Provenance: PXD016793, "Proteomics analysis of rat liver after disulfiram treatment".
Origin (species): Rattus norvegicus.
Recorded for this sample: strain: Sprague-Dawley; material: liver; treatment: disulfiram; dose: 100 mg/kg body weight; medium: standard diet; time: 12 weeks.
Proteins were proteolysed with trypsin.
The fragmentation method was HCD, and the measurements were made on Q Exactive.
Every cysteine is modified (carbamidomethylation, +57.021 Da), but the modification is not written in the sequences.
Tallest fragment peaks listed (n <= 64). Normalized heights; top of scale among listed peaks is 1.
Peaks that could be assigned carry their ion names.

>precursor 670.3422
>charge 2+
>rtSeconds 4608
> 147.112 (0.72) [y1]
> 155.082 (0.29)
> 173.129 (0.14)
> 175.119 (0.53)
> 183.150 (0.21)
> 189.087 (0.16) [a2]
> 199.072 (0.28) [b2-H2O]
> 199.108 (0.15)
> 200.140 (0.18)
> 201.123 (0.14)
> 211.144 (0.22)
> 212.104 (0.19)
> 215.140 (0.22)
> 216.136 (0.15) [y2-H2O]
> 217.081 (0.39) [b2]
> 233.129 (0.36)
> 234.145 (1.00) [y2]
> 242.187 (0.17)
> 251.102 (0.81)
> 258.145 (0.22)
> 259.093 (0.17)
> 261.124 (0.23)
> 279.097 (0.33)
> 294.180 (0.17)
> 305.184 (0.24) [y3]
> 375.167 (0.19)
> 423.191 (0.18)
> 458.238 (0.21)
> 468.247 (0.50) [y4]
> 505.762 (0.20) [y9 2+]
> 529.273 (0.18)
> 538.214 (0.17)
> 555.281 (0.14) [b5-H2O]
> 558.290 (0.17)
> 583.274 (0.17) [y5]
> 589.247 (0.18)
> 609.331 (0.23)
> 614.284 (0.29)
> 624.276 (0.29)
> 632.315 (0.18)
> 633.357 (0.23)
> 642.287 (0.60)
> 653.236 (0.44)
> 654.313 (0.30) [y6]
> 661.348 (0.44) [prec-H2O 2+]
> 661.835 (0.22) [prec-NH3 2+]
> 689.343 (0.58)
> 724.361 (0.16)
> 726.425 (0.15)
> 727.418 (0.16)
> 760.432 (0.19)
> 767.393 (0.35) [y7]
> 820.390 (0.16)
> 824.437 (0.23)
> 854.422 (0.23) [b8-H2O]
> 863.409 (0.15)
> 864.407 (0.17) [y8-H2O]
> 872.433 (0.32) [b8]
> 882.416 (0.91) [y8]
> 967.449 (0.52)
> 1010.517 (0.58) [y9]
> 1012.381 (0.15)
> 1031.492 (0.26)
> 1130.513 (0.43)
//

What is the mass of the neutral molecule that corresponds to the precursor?
From (m/z − 1.00728) × 2 we get 1338.670 Da.

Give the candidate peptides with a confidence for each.
- ESIKDLADYASK (99%)